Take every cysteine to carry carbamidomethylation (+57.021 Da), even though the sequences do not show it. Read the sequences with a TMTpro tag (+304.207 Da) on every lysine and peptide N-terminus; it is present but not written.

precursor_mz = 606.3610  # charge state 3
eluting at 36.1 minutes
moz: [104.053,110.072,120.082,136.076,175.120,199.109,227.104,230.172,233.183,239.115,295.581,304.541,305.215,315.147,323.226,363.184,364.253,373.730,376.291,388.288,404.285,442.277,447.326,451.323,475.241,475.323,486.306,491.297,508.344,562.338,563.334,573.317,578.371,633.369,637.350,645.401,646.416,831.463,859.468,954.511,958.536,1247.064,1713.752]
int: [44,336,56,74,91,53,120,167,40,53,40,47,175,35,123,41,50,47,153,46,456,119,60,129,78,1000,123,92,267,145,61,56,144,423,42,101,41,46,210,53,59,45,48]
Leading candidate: WAAPEVITHGK - 99%
Modified residues: only the fixed ones
Elemental formula: C72[13C]14H135N17[15N]4O21
Theoretical neutral mass: 1816.0492 Da
Bonds covered: 9 of 10
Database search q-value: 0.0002
What each peak is: 633.369 is b3, 110.072 is immonium H, 508.344 is y2, 859.468 is b5, 305.215 is cleaved tag, 562.338 is b2, 451.323 is y1, 645.401 is y3, 491.297 is b1, 958.536 is b6, 373.730 is y4^2

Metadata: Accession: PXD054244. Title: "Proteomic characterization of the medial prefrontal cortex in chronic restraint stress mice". Taxonomy: Mus musculus. Sample details: material: medial prefrontal cortex. Protease: trypsin. Instrument | Orbitrap Fusion Lumos.